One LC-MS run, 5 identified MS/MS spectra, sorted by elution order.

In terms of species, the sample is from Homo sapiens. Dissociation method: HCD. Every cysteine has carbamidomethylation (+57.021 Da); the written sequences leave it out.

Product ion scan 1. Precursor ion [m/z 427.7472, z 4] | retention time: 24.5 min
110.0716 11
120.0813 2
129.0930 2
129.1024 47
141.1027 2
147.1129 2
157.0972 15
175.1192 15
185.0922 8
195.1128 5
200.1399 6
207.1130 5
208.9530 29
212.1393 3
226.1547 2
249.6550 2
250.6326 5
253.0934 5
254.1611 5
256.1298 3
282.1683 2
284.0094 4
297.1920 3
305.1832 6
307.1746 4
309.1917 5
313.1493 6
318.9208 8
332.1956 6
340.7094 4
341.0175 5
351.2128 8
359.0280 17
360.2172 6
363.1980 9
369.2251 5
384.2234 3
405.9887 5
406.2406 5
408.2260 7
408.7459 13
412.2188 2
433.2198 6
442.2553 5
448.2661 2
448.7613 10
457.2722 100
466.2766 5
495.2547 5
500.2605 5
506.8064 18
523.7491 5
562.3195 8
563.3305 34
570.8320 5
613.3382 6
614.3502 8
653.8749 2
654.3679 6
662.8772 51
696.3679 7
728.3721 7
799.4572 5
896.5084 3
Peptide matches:
1. SPAKPSQVPPRPPPPR (0.99)
Fragment assignments: {"457.2722": "y8++", "662.8772": "y12++", "563.3305": "y5+", "506.8064": "y9++", "157.0972": "a2+", "175.1192": "y1+", "408.7459": "y7++", "448.7613": "y8-NH3++", "351.2128": "y3-H2O+", "614.3502": "y11++", "562.3195": "y10-NH3++", "185.0922": "b2+", "696.3679": "b7+", "654.3679": "y12-NH3++", "305.1832": "y8+++", "360.2172": "y6++", "313.1493": "internal PSQ", "200.1399": "internal AK", "613.3382": "b12-NH3++", "406.2406": "y15++++ isotope", "254.1611": "y2-H2O+", "799.4572": "y7-NH3+", "466.2766": "y4+", "442.2553": "y12+++", "405.9887": "y15++++", "369.2251": "y3+", "195.1128": "internal PP", "570.8320": "y10++", "256.1298": "b3+", "297.1920": "internal PAK", "896.5084": "y8-NH3+", "384.2234": "b4+", "226.1547": "internal KP", "448.2661": "y4-H2O+", "412.2188": "internal PSQV", "653.8749": "y12-H2O++", "282.1683": "y5++"}

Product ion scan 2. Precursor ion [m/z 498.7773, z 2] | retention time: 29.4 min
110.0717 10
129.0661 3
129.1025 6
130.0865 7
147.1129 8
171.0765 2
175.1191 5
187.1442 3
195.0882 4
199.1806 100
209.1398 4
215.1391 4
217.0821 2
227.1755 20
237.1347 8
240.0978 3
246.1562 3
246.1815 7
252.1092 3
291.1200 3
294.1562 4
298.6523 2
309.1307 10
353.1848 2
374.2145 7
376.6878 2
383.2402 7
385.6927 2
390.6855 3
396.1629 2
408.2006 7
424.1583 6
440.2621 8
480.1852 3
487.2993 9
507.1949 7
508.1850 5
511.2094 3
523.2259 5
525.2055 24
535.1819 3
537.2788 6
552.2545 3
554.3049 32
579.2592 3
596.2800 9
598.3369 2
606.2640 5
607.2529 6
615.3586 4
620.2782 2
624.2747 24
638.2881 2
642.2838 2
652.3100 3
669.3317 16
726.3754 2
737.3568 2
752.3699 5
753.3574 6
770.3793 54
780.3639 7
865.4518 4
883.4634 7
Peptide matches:
1. LLTDNGHVK (0.99)
Fragment assignments: {"199.1806": "a2+", "770.3793": "y7+", "554.3049": "y5+", "227.1755": "b2+", "669.3317": "y6+", "309.1307": "internal NGH", "110.0717": "immonium H", "147.1129": "y1+", "440.2621": "y4+", "237.1347": "internal HV", "883.4634": "y8+", "383.2402": "y3+", "246.1815": "y2+", "408.2006": "internal NGHV", "130.0865": "y1-NH3+", "129.1025": "y1-H2O+", "424.1583": "internal DNGH", "537.2788": "y5-NH3+", "753.3574": "y7-NH3+", "752.3699": "y7-H2O+", "294.1562": "internal GHV", "195.0882": "internal GH", "215.1391": "internal LT", "865.4518": "y8-H2O+", "209.1398": "internal HV-CO", "187.1442": "internal LT-CO", "652.3100": "y6-NH3+", "385.6927": "y7++", "376.6878": "y7-H2O++", "217.0821": "internal TD"}

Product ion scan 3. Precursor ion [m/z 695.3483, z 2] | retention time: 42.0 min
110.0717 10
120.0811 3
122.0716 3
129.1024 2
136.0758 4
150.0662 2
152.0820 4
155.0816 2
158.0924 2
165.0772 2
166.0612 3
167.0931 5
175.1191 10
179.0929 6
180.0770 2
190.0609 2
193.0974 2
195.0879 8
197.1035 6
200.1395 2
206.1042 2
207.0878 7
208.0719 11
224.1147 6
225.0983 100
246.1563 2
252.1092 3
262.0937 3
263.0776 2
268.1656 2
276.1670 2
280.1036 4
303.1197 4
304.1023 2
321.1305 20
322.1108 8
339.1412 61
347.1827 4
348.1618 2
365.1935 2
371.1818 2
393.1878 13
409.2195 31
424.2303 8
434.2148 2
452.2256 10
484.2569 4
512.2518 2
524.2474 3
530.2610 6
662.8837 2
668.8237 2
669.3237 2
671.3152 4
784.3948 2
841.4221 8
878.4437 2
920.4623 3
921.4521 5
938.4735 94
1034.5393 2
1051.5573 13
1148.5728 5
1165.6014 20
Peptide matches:
1. SHNLPGLFDYAR (0.99)
Fragment assignments: {"225.0983": "b2+", "938.4735": "y8+", "339.1412": "b3+", "409.2195": "y3+", "321.1305": "b3-H2O+", "1165.6014": "y10+", "1051.5573": "y9+", "452.2256": "b4+", "175.1191": "y1+", "110.0717": "immonium H", "322.1108": "b3-NH3+", "841.4221": "y7+", "424.2303": "a4+", "207.0878": "b2-H2O+", "224.1147": "internal HN-CO", "197.1035": "a2+", "530.2610": "internal PGLFD", "921.4521": "y8-NH3+", "1148.5728": "y10-NH3+", "671.3152": "y5+", "136.0758": "immonium Y", "252.1092": "internal HN", "524.2474": "y4+", "920.4623": "y8-H2O+", "120.0811": "immonium F", "268.1656": "internal LPG", "434.2148": "b4-H2O+", "246.1563": "y2+", "155.0816": "internal PG", "365.1935": "internal HNL", "784.3948": "y6+", "1034.5393": "y9-NH3+", "158.0924": "y1-NH3+"}

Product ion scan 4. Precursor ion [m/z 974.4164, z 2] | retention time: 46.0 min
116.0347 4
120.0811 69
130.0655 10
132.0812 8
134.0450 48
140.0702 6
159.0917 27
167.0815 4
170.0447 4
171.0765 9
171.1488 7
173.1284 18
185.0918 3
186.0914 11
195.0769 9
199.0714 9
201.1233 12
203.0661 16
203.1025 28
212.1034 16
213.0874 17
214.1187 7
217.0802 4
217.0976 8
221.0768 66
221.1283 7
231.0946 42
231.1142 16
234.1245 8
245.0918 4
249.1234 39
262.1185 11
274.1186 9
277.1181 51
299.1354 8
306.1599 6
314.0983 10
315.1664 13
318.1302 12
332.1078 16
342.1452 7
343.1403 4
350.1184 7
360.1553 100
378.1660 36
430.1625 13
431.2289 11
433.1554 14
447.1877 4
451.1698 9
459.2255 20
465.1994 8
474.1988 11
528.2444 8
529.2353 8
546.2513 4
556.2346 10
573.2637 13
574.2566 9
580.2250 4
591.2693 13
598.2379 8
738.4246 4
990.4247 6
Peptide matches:
1. FETVNPNSTSSWFTESD (0.99)
Fragment assignments: {"360.1553": "b3-H2O+", "120.0811": "immonium F", "221.0768": "y2+", "277.1181": "b2+", "134.0450": "y1+", "249.1234": "a2+", "378.1660": "b3+", "159.0917": "immonium W", "459.2255": "b4-H2O+", "173.1284": "internal TV-CO", "332.1078": "y3-H2O+", "212.1034": "internal NP", "203.0661": "y2-H2O+", "433.1554": "y4-H2O+", "315.1664": "internal TVN", "591.2693": "b5+", "573.2637": "b5-H2O+", "201.1233": "internal TV", "318.1302": "internal TES", "199.0714": "internal ES-H2O", "274.1186": "internal SW", "574.2566": "b5-NH3+", "451.1698": "y4+", "598.2379": "y5+", "299.1354": "internal PNS", "465.1994": "internal FTES", "350.1184": "y3+", "214.1187": "internal VN", "580.2250": "y5-H2O+", "116.0347": "y1-H2O+", "217.0802": "internal ES"}

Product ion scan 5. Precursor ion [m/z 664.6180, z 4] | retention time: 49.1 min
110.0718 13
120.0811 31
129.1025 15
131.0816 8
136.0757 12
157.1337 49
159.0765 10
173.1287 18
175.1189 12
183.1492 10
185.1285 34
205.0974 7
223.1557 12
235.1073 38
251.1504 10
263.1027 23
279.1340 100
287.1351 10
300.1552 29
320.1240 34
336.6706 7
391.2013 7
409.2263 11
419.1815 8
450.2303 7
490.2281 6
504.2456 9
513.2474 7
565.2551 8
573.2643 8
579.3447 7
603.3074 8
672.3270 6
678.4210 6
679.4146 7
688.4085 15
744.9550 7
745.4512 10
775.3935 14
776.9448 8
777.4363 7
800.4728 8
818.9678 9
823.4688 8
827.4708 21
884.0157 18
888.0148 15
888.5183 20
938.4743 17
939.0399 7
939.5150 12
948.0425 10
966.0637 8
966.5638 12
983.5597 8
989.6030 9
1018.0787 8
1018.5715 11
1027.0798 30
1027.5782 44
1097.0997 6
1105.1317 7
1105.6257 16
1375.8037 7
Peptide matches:
1. LADFGVSAQITATIAKRKSFIGTPY (0.90)
Fragment assignments: {"279.1340": "y2+", "157.1337": "a2+", "1027.5782": "y19++ isotope", "235.1073": "internal SF", "320.1240": "internal DFG", "185.1285": "b2+", "120.0811": "immonium F", "1027.0798": "y19++", "300.1552": "b3+", "263.1027": "internal DF", "827.4708": "y15++", "884.0157": "y16++", "136.0757": "immonium Y", "1018.5715": "y19-NH3++", "159.0765": "internal SA", "948.0425": "y17++", "287.1351": "internal SAQ", "504.2456": "b5+", "776.9448": "y14++", "131.0816": "internal SA-CO", "983.5597": "y18++", "1018.0787": "y19-H2O++", "939.0399": "y17-H2O++", "205.0974": "internal FG"}